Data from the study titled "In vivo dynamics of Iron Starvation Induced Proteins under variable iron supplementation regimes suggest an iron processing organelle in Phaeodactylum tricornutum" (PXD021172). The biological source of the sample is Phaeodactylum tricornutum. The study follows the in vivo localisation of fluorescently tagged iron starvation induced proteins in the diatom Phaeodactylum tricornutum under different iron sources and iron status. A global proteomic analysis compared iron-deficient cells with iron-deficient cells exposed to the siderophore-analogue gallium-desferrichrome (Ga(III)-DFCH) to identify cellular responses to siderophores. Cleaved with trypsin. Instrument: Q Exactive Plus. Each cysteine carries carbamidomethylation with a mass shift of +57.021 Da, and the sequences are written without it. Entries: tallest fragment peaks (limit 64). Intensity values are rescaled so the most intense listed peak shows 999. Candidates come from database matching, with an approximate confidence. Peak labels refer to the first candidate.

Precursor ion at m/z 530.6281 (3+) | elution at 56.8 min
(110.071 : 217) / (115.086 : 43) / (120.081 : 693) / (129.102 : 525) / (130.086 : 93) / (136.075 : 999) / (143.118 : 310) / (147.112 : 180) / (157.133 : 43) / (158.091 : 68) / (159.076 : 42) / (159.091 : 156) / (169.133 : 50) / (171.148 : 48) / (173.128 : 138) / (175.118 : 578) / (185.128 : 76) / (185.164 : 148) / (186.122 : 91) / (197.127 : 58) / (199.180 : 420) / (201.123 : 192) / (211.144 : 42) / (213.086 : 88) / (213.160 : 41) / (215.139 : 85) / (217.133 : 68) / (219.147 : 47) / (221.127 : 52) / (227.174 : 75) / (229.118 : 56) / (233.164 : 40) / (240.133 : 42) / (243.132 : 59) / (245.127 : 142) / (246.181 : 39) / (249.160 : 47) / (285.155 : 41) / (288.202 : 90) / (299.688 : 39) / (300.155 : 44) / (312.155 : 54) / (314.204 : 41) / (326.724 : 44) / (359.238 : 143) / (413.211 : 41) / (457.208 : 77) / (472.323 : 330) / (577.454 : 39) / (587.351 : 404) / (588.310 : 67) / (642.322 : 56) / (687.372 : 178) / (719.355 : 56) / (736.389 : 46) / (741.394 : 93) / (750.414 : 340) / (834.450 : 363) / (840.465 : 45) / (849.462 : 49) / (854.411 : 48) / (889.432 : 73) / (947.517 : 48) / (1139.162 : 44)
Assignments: 120.081 [Imm-F] | 129.102 [a2] | 136.075 [Imm-Y] | 157.133 [internal LA-CO] | 158.091 [y1-NH3] | 175.118 [y1] | 185.128 [internal LA] | 186.122 [internal GK] | 201.123 [internal DL-CO] | 213.086 [internal PD] | 217.133 [internal PF-CO] | 229.118 [internal DL] | 245.127 [internal PF] | 288.202 [y2] | 300.155 [internal DLA] | 312.155 [internal PDV] | 359.238 [y3] | 457.208 [internal PFPD] | 472.323 [y4] | 587.351 [y5] | 741.394 [b7] | 750.414 [y6] | 840.465 [b8]
Proposed sequence: VGKPFPDVYDLALR
How sure: almost certain, 99%
Could also be: nothing close
Mods: none; Share of listed intensity explained: 58%; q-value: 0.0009; Observed mass: 1588.862 Da; Stretches of unproven order: V1-D7